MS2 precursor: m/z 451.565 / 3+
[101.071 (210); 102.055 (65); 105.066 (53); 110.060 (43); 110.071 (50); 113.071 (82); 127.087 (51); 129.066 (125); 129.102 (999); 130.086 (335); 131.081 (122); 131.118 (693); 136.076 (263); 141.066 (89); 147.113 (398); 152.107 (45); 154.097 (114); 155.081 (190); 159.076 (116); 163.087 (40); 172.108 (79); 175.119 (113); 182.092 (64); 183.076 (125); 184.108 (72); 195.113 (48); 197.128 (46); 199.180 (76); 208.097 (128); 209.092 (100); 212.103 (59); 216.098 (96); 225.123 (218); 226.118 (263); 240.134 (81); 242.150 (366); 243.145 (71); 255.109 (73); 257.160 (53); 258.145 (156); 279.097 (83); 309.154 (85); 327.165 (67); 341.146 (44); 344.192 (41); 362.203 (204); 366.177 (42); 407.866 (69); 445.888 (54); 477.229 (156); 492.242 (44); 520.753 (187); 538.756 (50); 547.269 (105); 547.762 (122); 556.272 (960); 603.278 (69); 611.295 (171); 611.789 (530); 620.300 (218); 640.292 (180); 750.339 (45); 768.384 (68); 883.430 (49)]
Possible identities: {"LQAGTNKYDSQK": 0.99}
Formula: C57H93N17O21
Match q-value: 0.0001
Source protein: BMA-UNC-87, isoform b (Bma-unc-87, A0A5S6PJF5)
Residues whose order the peaks leave open: T5-N6, S10-Q11
What each peak is: y1+ = 147.113; y3+ = 362.203; y4+ = 477.229; y5+ = 640.292; y6+ = 768.384; y8++ = 492.242; y9++ = 520.753; y10++ = 556.272; y11++ = 620.300; b2+ = 242.150; y1-H2O+ = 129.102; y1-NH3+ = 130.086; y2-H2O+ = 257.160; y2-NH3+ = 258.145; y3-H2O+ = 344.192; y10-H2O++ = 547.269; y10-NH3++ = 547.762; y11-H2O++ = 611.295; y11-NH3++ = 611.789; b2-NH3+ = 225.123; p-NH3+++ = 445.888; int(AG) = 129.066; int(GT-CO) = 131.081; int(GT-H2O) = 141.066; int(GT) = 159.076; int(TN) = 216.098; int(NK) = 243.145; int(YD) = 279.097; imm Q = 101.071; imm Y = 136.076

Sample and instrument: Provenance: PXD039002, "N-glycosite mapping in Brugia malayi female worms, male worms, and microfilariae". The sample was prepared from Brugia malayi. The sample: material: whole worms; time: adult male; treatment: PNGase F deglycosylation in 18O water; extract: total tryptic peptides (no enrichment). Digestion: trypsin. The measurements were made on Q Exactive.